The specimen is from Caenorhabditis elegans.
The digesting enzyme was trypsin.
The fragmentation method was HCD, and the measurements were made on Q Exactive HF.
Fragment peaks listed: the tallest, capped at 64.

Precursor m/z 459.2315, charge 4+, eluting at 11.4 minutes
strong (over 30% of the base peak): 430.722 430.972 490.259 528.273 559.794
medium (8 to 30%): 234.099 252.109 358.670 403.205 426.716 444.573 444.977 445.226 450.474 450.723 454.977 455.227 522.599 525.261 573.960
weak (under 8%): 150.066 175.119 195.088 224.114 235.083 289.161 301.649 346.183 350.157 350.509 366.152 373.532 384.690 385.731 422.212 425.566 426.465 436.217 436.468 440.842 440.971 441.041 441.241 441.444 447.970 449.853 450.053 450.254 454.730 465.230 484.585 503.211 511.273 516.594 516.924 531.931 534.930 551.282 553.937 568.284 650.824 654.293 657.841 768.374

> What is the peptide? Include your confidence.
{"GGHNHGRPPRPPGNGGGGR": 0.99}

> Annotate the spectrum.
175.119 [y(1)] | 289.161 [y(3)] | 346.183 [y(4)] | 403.205 [y(5)] | 768.374 [y(9)] | 384.690 [y(9)(2+)] | 511.273 [y(11)(2+)] | 559.794 [y(12)(2+)] | 373.532 [y(12)(3+)] | 425.566 [y(13)(3+)] | 444.573 [y(14)(3+)] | 490.259 [y(15)(3+)] | 528.273 [y(16)(3+)] | 573.960 [y(17)(3+)] | 430.722 [y(17)(4+)] | 444.977 [y(18)(4+)] | 252.109 [b(3)] | 366.152 [b(4)] | 503.211 [b(5)] | 358.670 [b(7)(2+)] | 534.930 [b(17)(3+)] | 553.937 [b(18)(3+)] | 654.293 [y(8)-NH3] | 551.282 [y(12)-NH3(2+)] | 657.841 [y(14)-NH3(2+)] | 234.099 [b(3)-H2O] | 350.157 [b(7)-NH3(2+)] | 525.261 [b(10)-NH3(2+)] | 650.824 [b(13)-NH3(2+)] | 224.114 [a(3)] | 454.730 [p-H2O(4+)] | 454.977 [p-NH3(4+)] | 195.088 [int. GH] | 465.230 [int. NHGR] | 430.972 [y(17)(4+)+i] | 445.226 [y(18)(4+)+i] | 455.227 [p-NH3(4+)+i]